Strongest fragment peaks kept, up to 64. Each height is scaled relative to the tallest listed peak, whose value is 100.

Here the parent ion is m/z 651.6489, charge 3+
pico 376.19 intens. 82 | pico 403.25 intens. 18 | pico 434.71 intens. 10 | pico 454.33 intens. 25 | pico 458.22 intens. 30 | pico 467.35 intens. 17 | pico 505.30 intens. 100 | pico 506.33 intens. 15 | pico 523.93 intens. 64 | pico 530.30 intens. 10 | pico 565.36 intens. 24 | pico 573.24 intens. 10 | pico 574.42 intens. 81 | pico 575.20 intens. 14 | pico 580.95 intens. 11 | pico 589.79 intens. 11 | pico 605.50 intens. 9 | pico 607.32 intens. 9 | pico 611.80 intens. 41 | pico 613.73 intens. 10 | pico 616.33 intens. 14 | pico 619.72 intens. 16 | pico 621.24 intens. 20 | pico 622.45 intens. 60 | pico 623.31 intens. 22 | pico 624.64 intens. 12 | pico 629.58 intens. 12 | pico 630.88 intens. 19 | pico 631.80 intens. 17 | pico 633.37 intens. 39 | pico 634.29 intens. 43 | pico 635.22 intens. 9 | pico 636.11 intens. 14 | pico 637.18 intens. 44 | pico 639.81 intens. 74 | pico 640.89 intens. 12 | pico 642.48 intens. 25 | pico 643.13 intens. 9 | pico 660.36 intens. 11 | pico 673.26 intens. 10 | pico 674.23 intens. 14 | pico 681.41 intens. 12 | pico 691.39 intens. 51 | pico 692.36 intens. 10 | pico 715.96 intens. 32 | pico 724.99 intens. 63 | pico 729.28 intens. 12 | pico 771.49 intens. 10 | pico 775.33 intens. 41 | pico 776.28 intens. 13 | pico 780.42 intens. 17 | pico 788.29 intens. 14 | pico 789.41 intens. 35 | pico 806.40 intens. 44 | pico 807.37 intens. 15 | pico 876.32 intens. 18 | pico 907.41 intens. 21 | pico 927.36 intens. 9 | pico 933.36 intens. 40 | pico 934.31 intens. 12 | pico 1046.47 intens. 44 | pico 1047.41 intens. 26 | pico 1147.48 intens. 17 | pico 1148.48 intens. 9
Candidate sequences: {"[+229.1629]-DDDAETGLTDGEEK[+229.1629]": "99%"}
Modified residues: a TMT 6/10/11-plex tag on the N-terminus and a TMT 6/10/11-plex tag on K14; Elemental formula: C74[13C]8H131N17[15N]2O35; Calculated monoisotopic mass: 1951.9264 Da; Precursor error: -0.8 ppm; Share of listed intensity explained: 63%; Cleavages seen: 9 of 13; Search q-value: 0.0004; Protein: Synaptotagmin-1 (Syt1, P46096); Protein positions: 120-133; Neutral mass: 1951.925 Da; Order not fixed by the main ion series: D1-E5
Ions assigned: 505.30 -> y2; 376.19 -> y1; 574.42 -> b9^2; 523.93 -> b8^2; 724.99 -> b12^2; 691.39 -> y4; 1046.47 -> b8; 806.40 -> y5; 634.29 -> y3; 775.33 -> b5; 933.36 -> b7; 789.41 -> b13^2; 715.96 -> b12-H2O^2; 458.22 -> b7-H2O^2; 1047.41 -> b8+i; 454.33 -> y6^2; 565.36 -> b9-H2O^2; 907.41 -> y6; 876.32 -> b6; 1147.48 -> b9; 780.42 -> b13-H2O^2; 467.35 -> b7^2; 807.37 -> y5+i; 506.33 -> y2+i; 616.33 -> y3-H2O; 776.28 -> b5+i; 934.31 -> b7+i; 589.79 -> y9^2; 660.36 -> b11^2; 692.36 -> y4+i; 1148.48 -> b9+i; 635.22 -> y3+i

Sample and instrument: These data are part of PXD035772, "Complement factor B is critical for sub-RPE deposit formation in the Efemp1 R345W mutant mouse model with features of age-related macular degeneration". Taxonomy: Mus musculus. The protease here was trypsin. Spectra from Orbitrap Fusion Lumos, fragmentation method CID. MS2 resolution: low (0.5 m/z tolerance).